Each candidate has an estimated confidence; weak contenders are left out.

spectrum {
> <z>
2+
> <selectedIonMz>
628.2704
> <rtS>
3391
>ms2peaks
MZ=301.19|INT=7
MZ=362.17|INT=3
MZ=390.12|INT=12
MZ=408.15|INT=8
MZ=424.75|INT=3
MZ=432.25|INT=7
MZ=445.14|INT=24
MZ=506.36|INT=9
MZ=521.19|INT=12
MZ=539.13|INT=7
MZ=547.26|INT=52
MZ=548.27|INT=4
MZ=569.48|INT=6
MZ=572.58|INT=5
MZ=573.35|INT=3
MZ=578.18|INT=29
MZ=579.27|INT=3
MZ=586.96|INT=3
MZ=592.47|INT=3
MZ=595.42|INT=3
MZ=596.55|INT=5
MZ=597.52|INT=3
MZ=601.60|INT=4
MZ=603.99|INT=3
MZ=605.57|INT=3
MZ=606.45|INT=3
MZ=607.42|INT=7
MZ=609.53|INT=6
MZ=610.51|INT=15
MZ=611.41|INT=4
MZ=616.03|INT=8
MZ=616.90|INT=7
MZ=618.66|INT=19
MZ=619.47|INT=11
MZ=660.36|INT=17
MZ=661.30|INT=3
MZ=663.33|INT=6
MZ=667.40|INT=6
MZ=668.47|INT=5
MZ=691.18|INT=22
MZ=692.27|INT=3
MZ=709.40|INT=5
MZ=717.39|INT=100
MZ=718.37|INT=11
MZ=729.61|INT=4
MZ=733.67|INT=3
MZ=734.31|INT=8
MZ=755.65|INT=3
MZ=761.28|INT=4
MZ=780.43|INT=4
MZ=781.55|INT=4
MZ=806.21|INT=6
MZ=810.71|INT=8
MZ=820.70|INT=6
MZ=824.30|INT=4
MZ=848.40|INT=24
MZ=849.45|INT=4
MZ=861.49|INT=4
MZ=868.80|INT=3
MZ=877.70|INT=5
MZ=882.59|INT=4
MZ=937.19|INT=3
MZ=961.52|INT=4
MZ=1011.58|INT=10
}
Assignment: EDYMGLDMGPK (0.99)
Precursor error: +0.1 ppm
Backbone bonds with an ion: 7 of 10
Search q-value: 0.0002
Protein match: Phosphoglycerate kinase (pgk, Q181T8)
Position in protein: 294-304
Organism: Clostridioides difficile
Precursor neutral mass: 1254.526 Da
Peak annotations:
m/z 301.19: y3+
m/z 390.12: b3-H2O+
m/z 408.15: b3+
m/z 424.75: y8++
m/z 432.25: y4+
m/z 506.36: y9++
m/z 521.19: b4-H2O+
m/z 539.13: b4+
m/z 547.26: y5+
m/z 548.27: y5+ iso1
m/z 578.18: b5-H2O+
m/z 579.27: b5-H2O+ iso1
m/z 660.36: y6+
m/z 661.30: y6+ iso1
m/z 709.40: b6+
m/z 717.39: y7+
m/z 718.37: y7+ iso1
m/z 806.21: b7-H2O+
m/z 824.30: b7+
m/z 848.40: y8+
m/z 849.45: y8+ iso1
m/z 1011.58: y9+

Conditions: Taxonomy: Clostridioides difficile 630. Recorded for this sample: strain: 630Δerm; material: cells; extract: cytosolic protein fraction; medium: brain heart infusion (BHI) complex medium; time: late exponential phase; internal standard: 15N-labelled cells grown on 15N-CDCM. For digestion, trypsin was used. Spectra from LTQ Orbitrap Velos, fragmentation method CID. The fragment scans are low resolution (about ±0.5 m/z).